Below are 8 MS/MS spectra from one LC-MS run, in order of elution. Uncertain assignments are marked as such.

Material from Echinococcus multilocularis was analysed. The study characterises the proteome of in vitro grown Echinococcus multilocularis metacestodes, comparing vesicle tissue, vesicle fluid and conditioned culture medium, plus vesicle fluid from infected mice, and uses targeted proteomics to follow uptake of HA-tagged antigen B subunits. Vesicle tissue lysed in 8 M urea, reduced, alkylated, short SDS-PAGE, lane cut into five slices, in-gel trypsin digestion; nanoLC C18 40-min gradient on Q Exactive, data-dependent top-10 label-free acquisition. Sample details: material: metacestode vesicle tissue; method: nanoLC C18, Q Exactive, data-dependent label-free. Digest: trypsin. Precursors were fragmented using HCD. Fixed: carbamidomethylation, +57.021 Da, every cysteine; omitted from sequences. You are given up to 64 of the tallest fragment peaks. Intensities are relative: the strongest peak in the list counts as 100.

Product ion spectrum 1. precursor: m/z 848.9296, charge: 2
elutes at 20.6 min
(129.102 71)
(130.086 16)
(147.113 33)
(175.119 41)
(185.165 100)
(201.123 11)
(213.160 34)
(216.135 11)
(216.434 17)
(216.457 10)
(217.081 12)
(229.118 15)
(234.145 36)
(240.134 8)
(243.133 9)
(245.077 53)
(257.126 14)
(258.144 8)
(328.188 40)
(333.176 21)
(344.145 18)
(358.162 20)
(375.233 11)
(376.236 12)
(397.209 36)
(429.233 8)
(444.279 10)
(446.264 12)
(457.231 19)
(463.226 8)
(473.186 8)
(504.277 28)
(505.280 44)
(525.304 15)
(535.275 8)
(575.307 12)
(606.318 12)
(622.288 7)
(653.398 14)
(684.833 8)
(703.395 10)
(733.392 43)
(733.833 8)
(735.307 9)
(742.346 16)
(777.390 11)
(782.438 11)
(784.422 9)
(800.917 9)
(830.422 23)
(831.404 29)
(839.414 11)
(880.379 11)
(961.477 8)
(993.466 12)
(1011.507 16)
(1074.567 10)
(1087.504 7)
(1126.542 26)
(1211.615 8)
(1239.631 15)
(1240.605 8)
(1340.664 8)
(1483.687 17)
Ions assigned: 129.102 -> y1-H2O, 130.086 -> y1-NH3, 147.113 -> y1, 185.165 -> a2, 201.123 -> int. LD-CO, 213.160 -> b2, 216.135 -> y2-H2O, 217.081 -> int. DE-CO, 229.118 -> int. LD, 234.145 -> y2, 240.134 -> int. EK-H2O, 243.133 -> int. EL, 245.077 -> int. DE, 258.144 -> int. EK, 328.188 -> b3, 344.145 -> int. VDE, 358.162 -> int. DEL, 397.209 -> y3, 429.233 -> a4, 457.231 -> b4, 473.186 -> int. DELD, 525.304 -> y4, 653.398 -> y5, 684.833 -> y11^2+, 733.833 -> y12-NH3^2+, 742.346 -> y12^2+, 782.438 -> y6, 839.414 -> p-H2O^2+, 1011.507 -> y8, 1126.542 -> y9, 1239.631 -> y10, 1483.687 -> y12
Likeliest peptide: LVDELDNDEKKYSK as its M+1 isotope (0.99)
Modifications: none | Explained intensity: 60% | Bond coverage: 11 of 13 | Measured neutral mass: 1695.845 Da (M+1 peak)

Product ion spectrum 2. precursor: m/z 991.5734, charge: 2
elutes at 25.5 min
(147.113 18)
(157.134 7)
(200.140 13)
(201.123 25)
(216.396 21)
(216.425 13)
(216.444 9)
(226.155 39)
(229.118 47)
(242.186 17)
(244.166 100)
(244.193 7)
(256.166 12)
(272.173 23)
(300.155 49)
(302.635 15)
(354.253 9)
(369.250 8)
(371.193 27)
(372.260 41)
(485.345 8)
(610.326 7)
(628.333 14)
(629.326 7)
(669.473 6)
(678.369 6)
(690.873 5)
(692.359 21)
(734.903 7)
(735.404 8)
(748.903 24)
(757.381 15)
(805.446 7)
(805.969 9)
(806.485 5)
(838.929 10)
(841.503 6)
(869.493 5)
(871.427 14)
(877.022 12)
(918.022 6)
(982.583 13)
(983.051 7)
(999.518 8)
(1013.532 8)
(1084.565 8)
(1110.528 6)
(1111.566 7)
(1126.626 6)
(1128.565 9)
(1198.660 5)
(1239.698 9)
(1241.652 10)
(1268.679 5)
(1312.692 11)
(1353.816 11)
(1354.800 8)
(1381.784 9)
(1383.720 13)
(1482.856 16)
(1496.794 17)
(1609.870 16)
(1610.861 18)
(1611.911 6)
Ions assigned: 147.113 -> y1, 200.140 -> int. AK, 201.123 -> a2, 226.155 -> y2-H2O, 229.118 -> b2, 242.186 -> int. IK, 244.166 -> y2, 256.166 -> int. LAA, 300.155 -> b3, 354.253 -> y3-H2O, 369.250 -> int. LAAL, 371.193 -> b4, 372.260 -> y3, 485.345 -> y4, 610.326 -> b6-H2O, 628.333 -> b6, 669.473 -> y6, 692.359 -> b13^2+, 748.903 -> b14^2+, 757.381 -> b7, 805.446 -> b15^2+, 805.969 -> y14^2+, 841.503 -> y15^2+, 869.493 -> b16^2+, 871.427 -> b8, 877.022 -> y16^2+, 918.022 -> b17^2+, 999.518 -> b9, 1110.528 -> b10-H2O, 1128.565 -> b10, 1241.652 -> b11, 1312.692 -> b12, 1353.816 -> y12, 1383.720 -> b13, 1482.856 -> y13, 1496.794 -> b14, 1609.870 -> b15, 1610.861 -> b15 isotope
Likeliest peptide: VEAAKEENKELAALIKPK as its M+1 isotope (0.99)
Modifications: none | Explained intensity: 75% | Bond coverage: 16 of 17 | Measured neutral mass: 1981.132 Da (M+1 peak)

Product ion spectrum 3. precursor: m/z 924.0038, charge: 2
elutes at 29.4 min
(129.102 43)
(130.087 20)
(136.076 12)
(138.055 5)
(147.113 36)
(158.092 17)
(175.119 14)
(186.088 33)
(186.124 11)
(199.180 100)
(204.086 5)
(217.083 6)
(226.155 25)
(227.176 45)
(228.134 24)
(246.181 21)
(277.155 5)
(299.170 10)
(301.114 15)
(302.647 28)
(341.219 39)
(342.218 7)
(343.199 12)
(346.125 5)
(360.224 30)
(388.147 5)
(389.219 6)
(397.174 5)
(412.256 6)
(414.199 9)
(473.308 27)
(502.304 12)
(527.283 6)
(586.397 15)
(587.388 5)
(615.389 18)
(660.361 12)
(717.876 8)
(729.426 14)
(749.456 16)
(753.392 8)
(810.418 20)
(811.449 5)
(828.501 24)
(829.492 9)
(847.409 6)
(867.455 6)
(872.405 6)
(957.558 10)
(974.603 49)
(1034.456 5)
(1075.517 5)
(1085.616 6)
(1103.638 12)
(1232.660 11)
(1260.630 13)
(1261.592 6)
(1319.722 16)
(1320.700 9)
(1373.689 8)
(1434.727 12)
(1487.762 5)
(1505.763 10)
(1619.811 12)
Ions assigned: 129.102 -> y1-H2O, 130.087 -> y1-NH3, 136.076 -> imm Y, 147.113 -> y1, 158.092 -> int. NA-CO, 186.088 -> int. NA, 199.180 -> a2, 217.083 -> int. SE, 226.155 -> int. PK, 227.176 -> b2, 228.134 -> int. IN, 246.181 -> y2, 277.155 -> int. YI, 299.170 -> int. INA, 301.114 -> int. NAD, 341.219 -> b3, 343.199 -> y3-NH3, 346.125 -> int. SEE, 360.224 -> y3, 388.147 -> int. NADS, 389.219 -> int. PKY, 412.256 -> b4, 414.199 -> int. INAD, 473.308 -> y4, 502.304 -> int. PKYI, 527.283 -> b5, 586.397 -> y5, 615.389 -> int. PKYII, 660.361 -> y11^2+, 717.876 -> y12^2+, 729.426 -> int. PKYIIN, 749.456 -> y6, 753.392 -> y13^2+, 810.418 -> y14^2+, 872.405 -> b8, 974.603 -> y8, 1103.638 -> y9, 1319.722 -> y11, 1373.689 -> b12, 1487.762 -> y13-H2O, 1619.811 -> y14
Likeliest peptide: IINADSEEPKYIINVK as its M+1 isotope (0.99)
Modifications: none | Explained intensity: 78% | Bond coverage: 12 of 15 | Measured neutral mass: 1845.993 Da (M+1 peak)

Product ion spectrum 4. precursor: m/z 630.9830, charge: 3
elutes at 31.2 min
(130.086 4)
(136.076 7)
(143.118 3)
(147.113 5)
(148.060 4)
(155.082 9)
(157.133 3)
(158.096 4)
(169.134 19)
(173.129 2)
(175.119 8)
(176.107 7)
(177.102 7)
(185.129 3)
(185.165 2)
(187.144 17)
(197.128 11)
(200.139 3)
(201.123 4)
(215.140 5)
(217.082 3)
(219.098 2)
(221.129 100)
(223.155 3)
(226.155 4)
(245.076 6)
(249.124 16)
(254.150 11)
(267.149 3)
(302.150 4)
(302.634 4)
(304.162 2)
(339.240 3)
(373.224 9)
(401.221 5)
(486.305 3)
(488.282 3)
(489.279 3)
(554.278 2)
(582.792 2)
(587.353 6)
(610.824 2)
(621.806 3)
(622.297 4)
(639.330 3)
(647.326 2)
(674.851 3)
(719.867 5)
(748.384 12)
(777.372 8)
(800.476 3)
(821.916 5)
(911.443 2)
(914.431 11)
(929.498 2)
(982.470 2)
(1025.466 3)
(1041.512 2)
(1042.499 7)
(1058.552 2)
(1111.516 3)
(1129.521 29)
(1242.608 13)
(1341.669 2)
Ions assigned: 148.060 -> y1, 155.082 -> int. GP, 157.133 -> int. LA-CO, 169.134 -> int. PV-CO, 173.129 -> int. IS-CO, 185.129 -> int. LA, 197.128 -> int. PV, 201.123 -> int. IS, 219.098 -> y2, 221.129 -> a2, 249.124 -> b2, 254.150 -> int. GPV, 302.150 -> int. FGP, 401.221 -> int. FGPV, 621.806 -> y11^2+, 719.867 -> y13^2+, 748.384 -> y14^2+, 777.372 -> y7, 821.916 -> y15^2+, 914.431 -> y8, 1025.466 -> y9-NH3, 1042.499 -> y9, 1111.516 -> y10-H2O, 1129.521 -> y10, 1242.608 -> y11, 1341.669 -> y12
Likeliest peptide: TFFGPVISQHSRN(+0.98)SLAE (0.95)
Modifications: deamidation on N13 | Explained intensity: 65% | Bond coverage: 11 of 16 | Measured neutral mass: 1889.927 Da

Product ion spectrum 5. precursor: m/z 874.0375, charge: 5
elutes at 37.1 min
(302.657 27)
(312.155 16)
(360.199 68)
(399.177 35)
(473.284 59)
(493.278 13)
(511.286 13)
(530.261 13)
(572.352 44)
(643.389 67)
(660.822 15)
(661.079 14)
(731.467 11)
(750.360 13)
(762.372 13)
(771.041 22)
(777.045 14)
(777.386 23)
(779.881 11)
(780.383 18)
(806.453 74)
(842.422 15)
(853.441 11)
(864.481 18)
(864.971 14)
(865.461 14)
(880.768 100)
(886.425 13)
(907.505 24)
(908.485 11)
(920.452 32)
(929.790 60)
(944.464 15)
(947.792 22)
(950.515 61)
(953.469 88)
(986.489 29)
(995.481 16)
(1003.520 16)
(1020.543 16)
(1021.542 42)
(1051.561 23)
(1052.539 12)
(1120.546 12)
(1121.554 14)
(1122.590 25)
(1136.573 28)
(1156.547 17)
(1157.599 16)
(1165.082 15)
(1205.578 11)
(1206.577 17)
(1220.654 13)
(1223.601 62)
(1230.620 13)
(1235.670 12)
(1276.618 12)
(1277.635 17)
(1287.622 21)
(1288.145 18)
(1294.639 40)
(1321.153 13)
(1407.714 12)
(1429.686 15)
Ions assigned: 312.155 -> int. PVD, 360.199 -> y3, 399.177 -> b3, 473.284 -> y4, 530.261 -> int. PVDFA, 572.352 -> y5, 643.389 -> y6, 806.453 -> y7, 907.505 -> y8, 1021.542 -> y9, 1121.554 -> b9, 1136.573 -> y10, 1156.547 -> b20-H2O^2+, 1206.577 -> y11-NH3, 1223.601 -> y11, 1276.618 -> y12-H2O, 1294.639 -> y12, 1407.714 -> y13
Likeliest peptide: FHNPEN(+0.98)RPKPNTICVANHTTPVDFAVLASDNTYAVIGQR as its M+1 isotope (0.45); FHNPENRPKPNTICVANHTTPVDFAVLASDNTYAVIGQR as its M+2 isotope (0.30); FHNPENRPKPN(+0.98)TICVANHTTPVDFAVLASDNTYAVIGQR as its M+1 isotope (0.05); FHNPENRPKPNTICVAN(+0.98)HTTPVDFAVLASDNTYAVIGQR as its M+1 isotope (0.05)
The extra dalton could be deamidation or an isotope peak.
Measured neutral mass: 4365.151 Da (M+1 peak)

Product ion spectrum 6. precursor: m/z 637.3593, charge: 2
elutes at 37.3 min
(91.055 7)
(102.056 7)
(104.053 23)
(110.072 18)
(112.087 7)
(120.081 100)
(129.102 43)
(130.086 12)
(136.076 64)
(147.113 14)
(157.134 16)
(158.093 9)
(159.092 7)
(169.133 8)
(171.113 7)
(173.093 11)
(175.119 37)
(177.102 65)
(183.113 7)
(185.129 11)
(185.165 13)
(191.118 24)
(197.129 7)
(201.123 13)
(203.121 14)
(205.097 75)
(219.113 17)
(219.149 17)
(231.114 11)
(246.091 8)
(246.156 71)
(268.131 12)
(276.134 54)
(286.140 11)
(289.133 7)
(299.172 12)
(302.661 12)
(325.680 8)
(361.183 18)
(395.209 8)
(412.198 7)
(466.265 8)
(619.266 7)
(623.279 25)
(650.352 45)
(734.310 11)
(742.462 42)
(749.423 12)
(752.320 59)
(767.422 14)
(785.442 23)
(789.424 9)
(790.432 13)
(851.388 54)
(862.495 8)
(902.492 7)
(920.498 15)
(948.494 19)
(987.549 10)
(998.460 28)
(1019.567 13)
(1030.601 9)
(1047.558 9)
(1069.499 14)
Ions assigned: nothing assigned
Likeliest peptide: unidentified
Measured neutral mass: 1272.704 Da

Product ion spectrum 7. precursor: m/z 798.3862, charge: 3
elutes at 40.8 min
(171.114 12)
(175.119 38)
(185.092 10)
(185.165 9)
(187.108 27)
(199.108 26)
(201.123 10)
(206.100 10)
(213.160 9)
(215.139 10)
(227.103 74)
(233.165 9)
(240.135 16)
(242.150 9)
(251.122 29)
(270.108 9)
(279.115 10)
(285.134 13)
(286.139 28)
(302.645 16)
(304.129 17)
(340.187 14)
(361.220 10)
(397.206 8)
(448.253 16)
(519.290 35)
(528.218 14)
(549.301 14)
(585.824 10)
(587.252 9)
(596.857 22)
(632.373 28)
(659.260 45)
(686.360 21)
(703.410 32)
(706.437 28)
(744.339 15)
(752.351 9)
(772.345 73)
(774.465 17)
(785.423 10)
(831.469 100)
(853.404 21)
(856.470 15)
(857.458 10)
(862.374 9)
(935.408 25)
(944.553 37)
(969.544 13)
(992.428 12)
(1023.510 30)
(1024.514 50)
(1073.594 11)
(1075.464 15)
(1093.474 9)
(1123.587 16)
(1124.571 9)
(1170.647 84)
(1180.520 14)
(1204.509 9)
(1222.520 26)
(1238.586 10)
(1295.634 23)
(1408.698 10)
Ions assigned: 171.114 -> int. IG, 175.119 -> y1, 187.108 -> int. SV, 199.108 -> int. EP-CO, 227.103 -> int. EP, 242.150 -> int. IGA, 285.134 -> b2, 340.187 -> int. PEI, 361.220 -> y3, 397.206 -> int. PEIG, 448.253 -> y4, 519.290 -> y5, 528.218 -> b5, 585.824 -> y12^2+, 632.373 -> y6, 659.260 -> b6, 703.410 -> y7, 772.345 -> b7, 831.469 -> y9, 935.408 -> b8, 944.553 -> y10, 992.428 -> b9, 1073.594 -> y11, 1075.464 -> b10-H2O, 1093.474 -> b10, 1170.647 -> y12, 1204.509 -> b11-H2O, 1222.520 -> b11
Likeliest peptide: HFDGAMLYGTEPEIGAAIASSVR as its M+1 isotope (0.90)
Modifications: none | Explained intensity: 59% | Bond coverage: 17 of 22 | Measured neutral mass: 2392.137 Da (M+1 peak)

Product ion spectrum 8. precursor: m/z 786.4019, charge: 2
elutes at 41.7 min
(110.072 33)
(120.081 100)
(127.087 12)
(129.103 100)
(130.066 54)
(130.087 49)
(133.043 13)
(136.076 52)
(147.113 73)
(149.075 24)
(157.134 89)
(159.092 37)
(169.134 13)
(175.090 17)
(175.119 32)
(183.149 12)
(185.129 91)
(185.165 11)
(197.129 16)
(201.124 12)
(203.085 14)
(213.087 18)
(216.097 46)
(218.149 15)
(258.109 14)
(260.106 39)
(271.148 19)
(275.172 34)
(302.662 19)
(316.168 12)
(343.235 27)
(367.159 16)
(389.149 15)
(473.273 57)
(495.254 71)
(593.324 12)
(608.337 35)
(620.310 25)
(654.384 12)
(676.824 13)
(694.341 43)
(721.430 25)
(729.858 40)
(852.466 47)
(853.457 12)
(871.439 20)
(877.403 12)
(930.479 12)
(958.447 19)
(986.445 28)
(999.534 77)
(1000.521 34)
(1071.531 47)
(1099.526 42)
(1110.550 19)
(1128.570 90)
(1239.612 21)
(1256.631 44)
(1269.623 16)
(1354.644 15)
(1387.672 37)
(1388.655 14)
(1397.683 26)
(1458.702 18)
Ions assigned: nothing assigned
Likeliest peptide: unidentified
Measured neutral mass: 1570.789 Da